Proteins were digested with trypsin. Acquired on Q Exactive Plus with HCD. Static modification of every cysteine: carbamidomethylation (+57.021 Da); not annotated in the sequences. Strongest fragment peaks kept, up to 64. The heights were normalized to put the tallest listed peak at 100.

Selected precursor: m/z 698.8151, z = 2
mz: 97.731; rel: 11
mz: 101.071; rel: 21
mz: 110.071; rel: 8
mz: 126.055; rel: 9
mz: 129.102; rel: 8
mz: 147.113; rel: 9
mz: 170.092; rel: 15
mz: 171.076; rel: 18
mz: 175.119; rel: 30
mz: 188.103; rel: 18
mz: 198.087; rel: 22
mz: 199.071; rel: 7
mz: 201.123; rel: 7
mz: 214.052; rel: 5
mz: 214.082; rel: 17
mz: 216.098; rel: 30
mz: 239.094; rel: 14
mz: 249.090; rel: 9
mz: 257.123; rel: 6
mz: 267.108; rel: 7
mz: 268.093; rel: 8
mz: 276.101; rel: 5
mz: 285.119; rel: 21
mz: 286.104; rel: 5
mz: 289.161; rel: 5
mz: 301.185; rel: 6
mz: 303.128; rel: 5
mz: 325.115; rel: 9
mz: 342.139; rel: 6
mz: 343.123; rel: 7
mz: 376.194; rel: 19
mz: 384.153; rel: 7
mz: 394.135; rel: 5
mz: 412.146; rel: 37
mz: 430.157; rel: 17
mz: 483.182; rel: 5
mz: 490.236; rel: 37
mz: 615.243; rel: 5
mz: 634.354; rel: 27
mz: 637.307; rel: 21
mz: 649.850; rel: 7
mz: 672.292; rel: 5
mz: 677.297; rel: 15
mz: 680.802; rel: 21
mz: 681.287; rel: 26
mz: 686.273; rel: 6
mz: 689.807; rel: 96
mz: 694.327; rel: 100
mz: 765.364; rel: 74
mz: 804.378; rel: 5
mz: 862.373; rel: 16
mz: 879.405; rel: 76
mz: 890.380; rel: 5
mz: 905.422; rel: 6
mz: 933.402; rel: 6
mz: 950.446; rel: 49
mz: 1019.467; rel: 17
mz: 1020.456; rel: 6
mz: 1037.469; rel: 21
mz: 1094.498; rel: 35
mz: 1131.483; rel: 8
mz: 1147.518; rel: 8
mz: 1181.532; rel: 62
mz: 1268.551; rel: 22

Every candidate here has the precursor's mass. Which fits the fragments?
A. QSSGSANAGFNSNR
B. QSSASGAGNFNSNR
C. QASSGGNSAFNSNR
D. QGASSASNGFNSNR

Answer: A
How many b and y ions does each candidate match? 15 for A, 11 for B, 6 for C and 8 for D.

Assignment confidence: firm, 99%
Matched peaks:
y1	175.119
y2	289.161
y3	376.194
y4	490.236
y5	637.307
y6	694.327
y7	765.364
y8	879.405
y9	950.446
y10	1037.469
y11	1094.498
y12	1181.532
y13	1268.551
b2	216.098
b3	303.128
y6-NH3	677.297
y8-NH3	862.373
y10-H2O	1019.467
y10-NH3	1020.456
b2-H2O	198.087
b2-NH3	199.071
b3-H2O	285.119
b3-NH3	286.104
b4-H2O	342.139
b4-NH3	343.123
b5-NH3	430.157
b7-NH3	615.243
b8-NH3	686.273
a1	101.071
a2	188.103
parent-H2O++	689.807
internal-ANA	257.123